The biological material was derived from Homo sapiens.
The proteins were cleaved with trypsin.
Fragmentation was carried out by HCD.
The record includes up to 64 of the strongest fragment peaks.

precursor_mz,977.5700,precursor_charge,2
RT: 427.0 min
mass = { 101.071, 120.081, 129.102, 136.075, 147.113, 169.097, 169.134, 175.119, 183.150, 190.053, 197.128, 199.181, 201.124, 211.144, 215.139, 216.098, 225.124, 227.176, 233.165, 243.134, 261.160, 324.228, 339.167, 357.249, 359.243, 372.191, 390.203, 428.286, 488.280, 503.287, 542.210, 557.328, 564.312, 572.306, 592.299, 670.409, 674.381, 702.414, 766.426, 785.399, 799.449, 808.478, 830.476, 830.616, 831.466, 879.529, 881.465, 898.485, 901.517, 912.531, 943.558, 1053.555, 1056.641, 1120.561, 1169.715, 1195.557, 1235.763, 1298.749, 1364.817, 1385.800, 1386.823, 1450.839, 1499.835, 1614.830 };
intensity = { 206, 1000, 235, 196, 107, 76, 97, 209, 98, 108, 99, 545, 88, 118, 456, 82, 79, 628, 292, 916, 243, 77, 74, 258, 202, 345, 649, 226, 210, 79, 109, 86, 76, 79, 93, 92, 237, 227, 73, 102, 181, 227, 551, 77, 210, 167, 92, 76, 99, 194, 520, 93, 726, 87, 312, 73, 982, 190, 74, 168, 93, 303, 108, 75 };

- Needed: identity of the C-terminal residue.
  The residue is arginine (R).

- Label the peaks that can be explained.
  175.119 is y1 +R; 359.243 is y3 +LA; 488.280 is y4 +E; 702.414 is y6 +TL; 830.476 is y7 +Q; 943.558 is y8 +L; 1056.641 is y9 +L; 1169.715 is y10 +I; 1298.749 is y11 +E; 1385.800 is y12 +S; 1499.835 is y13 +N; 227.176 is b2 +LL; 785.399 is b7; 898.485 is b8 +I; 881.465 is b8-NH3; 199.181 is a2; 101.071 is imm(Q)

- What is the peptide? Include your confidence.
  LLLDNSEILLQTLELAR, probability 90%

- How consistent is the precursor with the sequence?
  The calculated m/z comes out at 977.5646, for an error of +5.5 ppm.

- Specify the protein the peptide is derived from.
  Ubiquilin-like protein (UBQLNL, Q8IYU4), residues 214 to 230.